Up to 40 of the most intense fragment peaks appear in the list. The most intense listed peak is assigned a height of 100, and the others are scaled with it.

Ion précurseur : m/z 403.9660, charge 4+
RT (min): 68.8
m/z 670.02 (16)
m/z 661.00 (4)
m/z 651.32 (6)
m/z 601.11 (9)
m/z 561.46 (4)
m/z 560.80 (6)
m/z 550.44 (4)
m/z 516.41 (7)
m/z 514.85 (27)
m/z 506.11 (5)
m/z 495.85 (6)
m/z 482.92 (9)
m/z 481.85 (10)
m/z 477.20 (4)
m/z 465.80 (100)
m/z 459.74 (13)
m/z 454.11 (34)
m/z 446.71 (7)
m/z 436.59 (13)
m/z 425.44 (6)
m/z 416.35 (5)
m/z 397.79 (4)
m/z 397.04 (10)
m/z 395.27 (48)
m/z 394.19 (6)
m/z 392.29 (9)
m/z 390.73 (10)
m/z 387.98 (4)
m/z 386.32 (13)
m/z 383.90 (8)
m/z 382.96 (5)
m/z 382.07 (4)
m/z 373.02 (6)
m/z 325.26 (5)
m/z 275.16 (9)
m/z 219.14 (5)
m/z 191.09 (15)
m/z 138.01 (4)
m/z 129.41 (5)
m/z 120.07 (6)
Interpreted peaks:
275.16 y(2)+ +KK
477.20 y(4)+ +SD
651.32 y(6)+ +SS
382.96 y(7)++ +I
601.11 y(11)++
465.80 y(13)+++ +GH
514.85 y(14)+++ +F
219.14 b(2)+ +AF
550.44 b(5)+ +GHH
325.26 b(6)++ +V
425.44 b(8)++ +TV
481.85 b(9)++ +I
670.02 b(13)++
191.09 a(2)+
395.27 b(4)-H2O+ or y(11)-H2O+++
120.07 imm. F
Top candidate: AFGHHVTVISSSDKK
Chance of being right: 99%
Other contenders: none
Monoisotopic mass: 1611.8369 Da; Intensity explained: 59%; Precursor neutral mass: 1611.835 Da

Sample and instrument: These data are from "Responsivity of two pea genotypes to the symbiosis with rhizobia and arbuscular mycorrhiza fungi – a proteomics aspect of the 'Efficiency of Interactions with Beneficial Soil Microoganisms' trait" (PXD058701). The sample analysed here came from Lathyrus oleraceus. Conditions of this sample: strain: k-3358 (low responsive); material: root; treatment: Rhizobium leguminosarum bv. viciae RCAM 1026 + arbuscular mycorrhizal fungi; time: 4 weeks growth; medium: non-sterile soil. Proteolysis was carried out with trypsin. The fragmentation method was CID, and the measurements were made on LTQ Orbitrap. Fragments were measured at unit resolution, so match them within 0.5 m/z.